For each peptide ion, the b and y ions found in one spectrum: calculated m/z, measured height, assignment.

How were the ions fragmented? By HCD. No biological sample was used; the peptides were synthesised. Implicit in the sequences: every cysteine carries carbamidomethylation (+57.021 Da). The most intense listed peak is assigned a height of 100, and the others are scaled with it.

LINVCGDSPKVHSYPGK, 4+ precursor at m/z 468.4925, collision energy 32
147.113 14 y1
204.134 10 y2
227.175 19 b2
301.187 77 y3
338.191 2 y9^3+
341.218 10 b3
344.674 4 y6^2+
367.201 4 y10^3+
394.208 2 y7^2+
424.551 1 y12^3+
458.256 1 y8^2+
464.250 9 y4
477.894 17 y13^3+
506.782 16 y9^2+
510.917 6 y14^3+
548.931 3 y15^3+
550.298 18 y10^2+
551.282 13 y5
586.626 1 y16^3+
592.311 1 b11^2+
600.317 1 b5
607.812 8 y11^2+
636.323 46 y12^2+
657.339 1 b6
688.341 11 y6
716.338 100 y13^2+
765.872 14 y14^2+
772.366 1 b7
787.410 6 y7
822.894 7 y15^2+
915.505 2 y8
1012.557 8 y9
1099.589 2 y10

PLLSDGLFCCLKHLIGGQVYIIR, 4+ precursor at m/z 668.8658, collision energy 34
175.119 23 y1
201.147 2 y3^2+
211.144 92 b2
282.679 6 y4^2+
288.203 19 y2
324.228 22 b3
401.287 34 y3
411.260 6 b4
514.592 9 b13^3+
526.287 14 b5
552.286 6 b14^3+
564.350 97 y4
566.348 5 y10^2+
583.309 14 b6
610.667 3 y15^3+
634.877 7 y11^2+
659.690 4 y16^3+
663.419 43 y5
670.682 4 b18^3+
696.393 15 b7
698.925 5 y12^2+
716.392 6 y18^3+
754.734 5 y19^3+
771.384 13 b13^2+
783.745 10 y20^3+
791.477 7 y6
821.440 15 y21^3+
827.926 13 b14^2+
835.482 13 y14^2+
843.461 5 b8
848.499 16 y7
859.134 4 y22^3+
884.468 4 b15^2+
905.520 100 y8
915.497 24 y15^2+
941.489 5 b17^2+
989.032 23 y16^2+
1005.519 6 b18^2+
1018.604 30 y9
1045.574 3 y17^2+
1074.084 7 y18^2+
1131.688 14 y10
1175.114 12 y20^2+
1268.747 10 y11
1404.701 2 b12

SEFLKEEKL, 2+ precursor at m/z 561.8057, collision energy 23
132.102 10 y1
217.082 87 b2
260.197 19 y2
364.150 42 b3
389.239 29 y3
453.768 100 y7^2+
477.234 20 b4
496.258 53 b8^2+
518.282 28 y4
518.290 28 y8^2+
605.329 4 b5
646.377 39 y5
734.372 35 b6
759.461 30 y6
863.415 41 b7
906.529 57 y7
991.509 11 b8

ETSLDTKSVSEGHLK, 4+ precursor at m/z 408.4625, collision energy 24
147.113 9 y1
199.132 1 y3^2+
227.642 5 y4^2+
260.197 6 y2
328.854 1 y9^3+
335.680 15 y6^2+
362.536 54 y10^3+
385.214 10 y7^2+
400.879 68 y11^3+
428.730 11 y8^2+
438.574 26 y12^3+
454.277 15 y4
467.584 30 y13^3+
492.777 12 y9^2+
501.267 1 y14^3+
543.301 28 y10^2+
583.320 12 y5
600.815 100 y11^2+
657.357 11 y12^2+
670.352 31 y6
700.873 3 y13^2+
769.420 2 y7
856.452 10 y8

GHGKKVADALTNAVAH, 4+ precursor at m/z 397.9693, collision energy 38
156.077 100 y1
195.088 44 b2
199.113 1 y4^2+
227.114 57 y2
252.109 4 b3
254.653 1 b5^2+
304.187 2 b6^2+
326.182 13 y3
339.706 5 b7^2+
360.205 1 b11^3+
380.204 4 b4
397.219 15 y4
398.219 2 b12^3+
432.738 12 b9^2+
489.280 2 b10^2+
508.299 2 b5
511.262 3 y5
607.367 3 b6
612.310 1 y6
678.405 4 b7
793.432 1 b8
864.469 3 b9

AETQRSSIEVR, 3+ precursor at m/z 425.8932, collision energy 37
175.119 49 y1
201.087 22 b2
202.119 1 y3^2+
274.187 100 y2
302.135 1 b3
403.230 25 y3
423.743 8 y7^2+
487.773 15 y8^2+
538.296 68 y9^2+
602.818 18 y10^2+
603.346 21 y5
690.378 29 y6
760.358 2 b7